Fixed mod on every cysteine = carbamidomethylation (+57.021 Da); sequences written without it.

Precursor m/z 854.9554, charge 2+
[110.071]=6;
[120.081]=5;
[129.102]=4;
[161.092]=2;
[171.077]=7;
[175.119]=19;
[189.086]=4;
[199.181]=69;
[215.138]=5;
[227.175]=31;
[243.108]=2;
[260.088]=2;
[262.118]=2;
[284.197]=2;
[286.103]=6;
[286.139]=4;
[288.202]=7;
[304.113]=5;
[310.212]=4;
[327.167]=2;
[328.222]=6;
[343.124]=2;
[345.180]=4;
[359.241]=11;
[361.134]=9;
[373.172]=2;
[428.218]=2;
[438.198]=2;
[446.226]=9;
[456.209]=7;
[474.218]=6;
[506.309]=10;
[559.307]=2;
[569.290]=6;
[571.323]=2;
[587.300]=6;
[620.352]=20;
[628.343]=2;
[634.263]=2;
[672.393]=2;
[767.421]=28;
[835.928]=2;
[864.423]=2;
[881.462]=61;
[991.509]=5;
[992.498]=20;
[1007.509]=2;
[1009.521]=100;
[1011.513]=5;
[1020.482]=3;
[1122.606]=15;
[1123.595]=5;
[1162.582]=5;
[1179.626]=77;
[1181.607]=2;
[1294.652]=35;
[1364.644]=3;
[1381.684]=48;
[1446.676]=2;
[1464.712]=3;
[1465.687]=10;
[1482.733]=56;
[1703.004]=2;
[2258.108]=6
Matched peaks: 175.119 [y1+ +R] | 288.202 [y2+ +L] | 359.241 [y3+ +A] | 506.309 [y4+ +F] | 620.352 [y5+ +N] | 767.421 [y6+ +F] | 881.462 [y7+ +N] | 1009.521 [y8+ +Q] | 1122.606 [y9+ +I] | 1179.626 [y10+ +G] | 1294.652 [y11+ +D] | 1381.684 [y12+ +S] | 1482.733 [y13+ +T] | 227.175 [b2+ +II] | 328.222 [b3+ +T] | 587.300 [b6+ +SDG] | 992.498 [y8-NH3+] | 1464.712 [y13-H2O+] | 310.212 [b3-H2O+] | 569.290 [b6-H2O+] | 199.181 [a2+] | 559.307 [a6+] | 161.092 [int. TS-CO] | 171.077 [int. TS-H2O] | 189.086 [int. TS] | 215.138 [int. IT] | 243.108 [int. QN] | 260.088 [int. SDG] | 262.118 [int. NF] | 286.103 [int. TSD-H2O] | 286.139 [int. DGI] | 304.113 [int. TSD] | 361.134 [int. TSDG] | 373.172 [int. SDGI] | 120.081 [imm. F]
First choice: IITSDGIQNFNFALR - 99%
Mods: none; Monoisotopic mass: 1707.8944 Da; Share of listed intensity explained: 86%; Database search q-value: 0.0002; Organism: Apis mellifera; Order not fixed by the main ion series: none

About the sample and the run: In terms of species, the sample is from Apis mellifera. The digestion used trypsin. These spectra were measured on Q Exactive.